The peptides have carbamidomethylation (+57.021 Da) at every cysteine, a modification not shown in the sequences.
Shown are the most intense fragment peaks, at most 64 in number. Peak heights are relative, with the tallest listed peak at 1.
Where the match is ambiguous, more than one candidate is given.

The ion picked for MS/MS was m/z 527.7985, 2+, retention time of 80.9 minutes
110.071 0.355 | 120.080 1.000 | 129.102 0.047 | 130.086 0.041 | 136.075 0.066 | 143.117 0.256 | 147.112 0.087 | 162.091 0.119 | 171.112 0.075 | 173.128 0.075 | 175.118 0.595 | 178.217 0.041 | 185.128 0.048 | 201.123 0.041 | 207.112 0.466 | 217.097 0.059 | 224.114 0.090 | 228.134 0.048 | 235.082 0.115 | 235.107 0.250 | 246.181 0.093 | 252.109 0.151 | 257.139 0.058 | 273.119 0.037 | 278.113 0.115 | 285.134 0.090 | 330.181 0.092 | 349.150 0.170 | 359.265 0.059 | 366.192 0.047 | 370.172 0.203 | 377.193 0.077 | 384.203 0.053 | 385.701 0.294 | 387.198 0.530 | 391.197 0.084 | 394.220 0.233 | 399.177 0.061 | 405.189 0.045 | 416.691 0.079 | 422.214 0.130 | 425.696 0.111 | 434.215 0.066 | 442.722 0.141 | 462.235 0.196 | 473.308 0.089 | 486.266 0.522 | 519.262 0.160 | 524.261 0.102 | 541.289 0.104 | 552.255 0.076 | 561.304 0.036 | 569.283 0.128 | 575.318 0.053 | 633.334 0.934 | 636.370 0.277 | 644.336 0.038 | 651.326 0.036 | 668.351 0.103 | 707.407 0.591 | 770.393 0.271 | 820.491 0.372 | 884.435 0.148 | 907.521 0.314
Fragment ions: 147.112 -> y1, 246.181 -> y2, 359.265 -> y3, 473.308 -> y4, 636.370 -> y5, 707.407 -> y6, 820.491 -> y7, 907.521 -> y8, 235.107 -> b2, 129.102 -> y1-H2O, 130.086 -> y1-NH3, 217.097 -> b2-H2O, 330.181 -> b3-H2O, 207.112 -> a2, 349.150 -> internal-AYN, 391.197 -> internal-YNI, 462.235 -> internal-IAYN, 120.080 -> immonium F, 136.075 -> immonium Y
Best candidate: FSIAYNIVK
Certainty: 99%
PTMs: none
Formula: C51H79N11O13
Intensity explained: 38%
Bonds covered: 8 of 8
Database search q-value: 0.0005
From protein: Retinoid isomerohydrolase (RPE65, Q16518)
Species: Homo sapiens
Termini: one end was not made by the enzyme
Order not fixed by the main ion series: none

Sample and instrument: Sample origin: Homo sapiens. Recorded for this sample: material: retinal pigment epithelium, organelle-enriched fraction; clinical group: early AMD (Minnesota Grading System stage 2). The peptides come from proteins digested with trypsin. Instrument for these spectra: Orbitrap Fusion Lumos.